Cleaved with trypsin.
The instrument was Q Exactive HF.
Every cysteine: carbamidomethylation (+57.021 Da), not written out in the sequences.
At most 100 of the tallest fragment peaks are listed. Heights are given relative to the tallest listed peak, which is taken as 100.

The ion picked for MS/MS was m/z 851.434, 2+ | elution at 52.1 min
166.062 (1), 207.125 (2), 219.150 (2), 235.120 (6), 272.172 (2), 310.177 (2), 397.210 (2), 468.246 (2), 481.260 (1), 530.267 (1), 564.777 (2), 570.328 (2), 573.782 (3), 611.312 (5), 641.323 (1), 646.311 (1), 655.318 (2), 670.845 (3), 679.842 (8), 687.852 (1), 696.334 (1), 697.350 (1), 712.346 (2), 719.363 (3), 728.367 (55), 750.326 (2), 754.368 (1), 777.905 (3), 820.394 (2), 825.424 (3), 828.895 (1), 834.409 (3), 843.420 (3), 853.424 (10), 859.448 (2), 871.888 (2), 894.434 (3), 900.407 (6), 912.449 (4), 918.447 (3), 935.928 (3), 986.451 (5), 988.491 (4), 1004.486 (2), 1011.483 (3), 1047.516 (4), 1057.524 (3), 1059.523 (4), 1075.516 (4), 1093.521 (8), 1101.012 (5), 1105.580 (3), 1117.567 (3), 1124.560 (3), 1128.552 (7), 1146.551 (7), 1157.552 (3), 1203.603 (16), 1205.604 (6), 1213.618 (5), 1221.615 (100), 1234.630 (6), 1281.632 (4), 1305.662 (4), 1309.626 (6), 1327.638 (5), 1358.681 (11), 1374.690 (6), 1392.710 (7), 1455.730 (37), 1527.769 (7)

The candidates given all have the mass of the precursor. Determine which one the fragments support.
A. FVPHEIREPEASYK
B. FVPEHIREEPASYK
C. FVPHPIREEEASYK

The answer is C, FVPHPIREEEASYK. Ion types: b and y; matched: 15 for A, 11 for B and 17 for C.

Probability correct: 99%
Labelled peaks:
  207.125 int. PH-CO
  219.150 a2
  235.120 int. PH
  310.177 y2
  397.210 y3
  468.246 y4
  481.260 b4
  611.312 y10(2+)
  679.842 y11(2+)
  687.852 b12-H2O(2+)
  719.363 y12-H2O(2+)
  728.367 y12(2+)
  777.905 y13(2+)
  1011.483 y8
  1105.580 b9
  1124.560 y9
  1203.603 y10-H2O
  1221.615 y10
  1234.630 b10
  1305.662 b11
  1358.681 y11
  1374.690 b12-H2O
  1392.710 b12
  1455.730 y12